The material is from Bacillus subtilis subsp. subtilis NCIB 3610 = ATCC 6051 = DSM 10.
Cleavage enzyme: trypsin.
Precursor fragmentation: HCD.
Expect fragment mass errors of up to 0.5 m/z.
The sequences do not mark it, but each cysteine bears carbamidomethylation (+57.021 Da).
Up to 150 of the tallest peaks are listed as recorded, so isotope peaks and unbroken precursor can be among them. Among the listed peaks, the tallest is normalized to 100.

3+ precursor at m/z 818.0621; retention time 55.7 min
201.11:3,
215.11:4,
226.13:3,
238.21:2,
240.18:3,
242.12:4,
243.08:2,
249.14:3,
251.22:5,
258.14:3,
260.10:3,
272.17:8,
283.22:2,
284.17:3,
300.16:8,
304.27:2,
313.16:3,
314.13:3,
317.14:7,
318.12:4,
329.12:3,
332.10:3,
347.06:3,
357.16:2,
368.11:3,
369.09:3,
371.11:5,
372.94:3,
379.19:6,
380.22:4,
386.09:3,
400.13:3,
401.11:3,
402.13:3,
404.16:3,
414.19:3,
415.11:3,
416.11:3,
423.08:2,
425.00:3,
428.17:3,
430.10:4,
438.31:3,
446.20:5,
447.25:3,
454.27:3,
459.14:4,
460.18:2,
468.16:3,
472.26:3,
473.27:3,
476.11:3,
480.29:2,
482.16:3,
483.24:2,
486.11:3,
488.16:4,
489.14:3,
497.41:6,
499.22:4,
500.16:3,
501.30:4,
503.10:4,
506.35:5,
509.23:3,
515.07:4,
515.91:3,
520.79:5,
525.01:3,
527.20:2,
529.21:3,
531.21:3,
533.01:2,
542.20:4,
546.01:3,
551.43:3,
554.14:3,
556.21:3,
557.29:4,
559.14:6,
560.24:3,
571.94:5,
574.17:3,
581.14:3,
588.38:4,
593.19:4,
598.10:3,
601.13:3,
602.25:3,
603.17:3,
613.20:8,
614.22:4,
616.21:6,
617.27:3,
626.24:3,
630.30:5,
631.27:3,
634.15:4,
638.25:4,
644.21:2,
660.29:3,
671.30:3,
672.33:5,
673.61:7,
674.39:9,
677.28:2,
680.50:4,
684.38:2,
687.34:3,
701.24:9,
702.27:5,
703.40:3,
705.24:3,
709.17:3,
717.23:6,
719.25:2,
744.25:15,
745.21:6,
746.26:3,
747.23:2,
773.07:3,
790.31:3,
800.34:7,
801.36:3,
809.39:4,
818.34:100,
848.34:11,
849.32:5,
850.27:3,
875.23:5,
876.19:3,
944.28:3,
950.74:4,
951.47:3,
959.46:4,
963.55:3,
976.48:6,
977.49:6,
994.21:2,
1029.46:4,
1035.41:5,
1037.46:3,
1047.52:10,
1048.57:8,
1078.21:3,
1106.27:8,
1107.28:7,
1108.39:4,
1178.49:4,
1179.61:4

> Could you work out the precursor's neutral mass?
It is 2451.164 Da, since (m/z − 1.00728) × 3 gives that value.

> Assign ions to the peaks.
| m/z | ion |
|---|---|
| 260.10 | y2 +LK |
| 317.14 | y3 +G |
| 446.20 | y4 +E |
| 559.14 | y5 +L |
| 630.30 | y6 +A |
| 701.24 | y7 +A |
| 848.34 | y8 +F |
| 976.48 | y9 +Q |
| 1047.52 | y10 +A |
| 1178.49 | y11 +M |
| 673.61 | y13++ +PA |
| 1037.46 | y19++ |
| 379.19 | b3 +IHQ |
| 542.20 | b4 +Y |
| 613.20 | b5 +A |
| 744.25 | b6 +M |
| 875.23 | b7 +M |
| 1035.41 | b8 +C |
| 1106.27 | b9 +A |
| 242.12 | y2-H2O |
| 428.17 | y4-H2O |
| 959.46 | y9-NH3 |
| 702.27 | y7 isotope |
| 745.21 | b6 isotope |
| 849.32 | y8 isotope |
| 876.19 | b7 isotope |
| 1048.57 | y10 isotope |

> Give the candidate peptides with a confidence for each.
IHQYAMMCAPAMAQFAALEGLK
Estimated confidence: 0.99
Close rivals: none in contention